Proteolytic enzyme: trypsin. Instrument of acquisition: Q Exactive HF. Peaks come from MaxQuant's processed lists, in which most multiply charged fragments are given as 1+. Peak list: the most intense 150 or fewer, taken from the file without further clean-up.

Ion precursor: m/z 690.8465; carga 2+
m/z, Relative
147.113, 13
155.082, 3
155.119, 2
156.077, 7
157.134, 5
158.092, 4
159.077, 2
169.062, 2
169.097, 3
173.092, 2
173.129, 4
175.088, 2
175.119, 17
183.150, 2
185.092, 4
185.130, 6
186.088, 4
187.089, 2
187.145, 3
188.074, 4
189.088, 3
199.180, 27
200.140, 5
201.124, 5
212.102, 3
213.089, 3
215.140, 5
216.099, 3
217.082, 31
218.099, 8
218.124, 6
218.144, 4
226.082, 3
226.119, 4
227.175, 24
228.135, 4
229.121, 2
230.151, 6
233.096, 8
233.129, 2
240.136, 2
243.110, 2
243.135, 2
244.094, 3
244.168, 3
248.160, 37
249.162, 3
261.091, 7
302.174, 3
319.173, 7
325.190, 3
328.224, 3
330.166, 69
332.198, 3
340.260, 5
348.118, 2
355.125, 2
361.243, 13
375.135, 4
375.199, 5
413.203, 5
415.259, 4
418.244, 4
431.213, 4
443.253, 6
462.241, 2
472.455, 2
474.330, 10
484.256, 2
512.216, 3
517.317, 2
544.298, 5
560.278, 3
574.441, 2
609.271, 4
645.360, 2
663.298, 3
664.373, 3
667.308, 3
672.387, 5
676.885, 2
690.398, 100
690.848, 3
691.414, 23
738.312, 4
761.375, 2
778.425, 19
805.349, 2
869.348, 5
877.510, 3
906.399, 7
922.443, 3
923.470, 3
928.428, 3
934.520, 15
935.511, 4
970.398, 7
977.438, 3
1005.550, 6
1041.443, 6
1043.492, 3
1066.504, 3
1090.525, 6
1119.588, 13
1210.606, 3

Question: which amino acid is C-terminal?
Lysine (K)

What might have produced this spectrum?
LLLATMESM[Oxidation]NGGK (secure)

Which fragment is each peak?
| m/z | ion |
|---|---|
| 199.180 | a2 |
| 227.175 | b2 |
| 147.113 | y1 |
| 970.398 | y9 |
| 906.399 | y9-CH4SO |
| 1090.525 | y11-CH4SO |
| 1041.443 | y10 |
| 869.348 | y8 |
| 340.260 | b3 |
| 375.199 | y4 |
| 738.312 | y7 |
| 609.271 | y6 |
| 690.848 | prec²⁺ |
| 977.438 | y10-CH4SO |
| 512.216 | y10-H2O²⁺ |
| 805.349 | y8-CH4SO |

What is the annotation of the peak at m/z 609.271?
m/z 609.271 is due to y6, that is, the last 6 residues (SMNGGK), charge 1+.

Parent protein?
Aldehyde dehydrogenase 1A1 (ALDH1A1, P00352), residues 101 to 113.

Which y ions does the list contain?
y1, y4, y6, y7, y8, y9 and y10.

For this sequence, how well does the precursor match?
The calculated m/z is 690.8467, so the error is -0.3 ppm.